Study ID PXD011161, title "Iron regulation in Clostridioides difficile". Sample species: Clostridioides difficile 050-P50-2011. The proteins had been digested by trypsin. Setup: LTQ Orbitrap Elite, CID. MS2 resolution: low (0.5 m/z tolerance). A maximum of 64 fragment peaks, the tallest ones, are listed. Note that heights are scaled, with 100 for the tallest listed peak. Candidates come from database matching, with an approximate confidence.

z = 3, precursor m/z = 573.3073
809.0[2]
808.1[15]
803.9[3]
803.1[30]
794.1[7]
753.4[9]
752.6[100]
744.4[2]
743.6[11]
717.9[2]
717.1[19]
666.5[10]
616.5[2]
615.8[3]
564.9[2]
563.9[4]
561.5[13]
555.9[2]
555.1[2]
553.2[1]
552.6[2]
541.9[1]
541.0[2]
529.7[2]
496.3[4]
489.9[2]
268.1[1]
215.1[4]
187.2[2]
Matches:
* ITATTANDRNLAEISK (very likely)
Mods: none
Theoretical neutral mass: 1716.9006 Da
Precursor error: -0.3 ppm
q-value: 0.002
Precursor neutral mass: 1716.900 Da
Peak identities:
615.8 → y11^2+
666.5 → y12^2+
717.1 → y13^2+
752.6 → y14^2+
803.1 → y15^2+
215.1 → b2
794.1 → y15-H2O^2+
187.2 → a2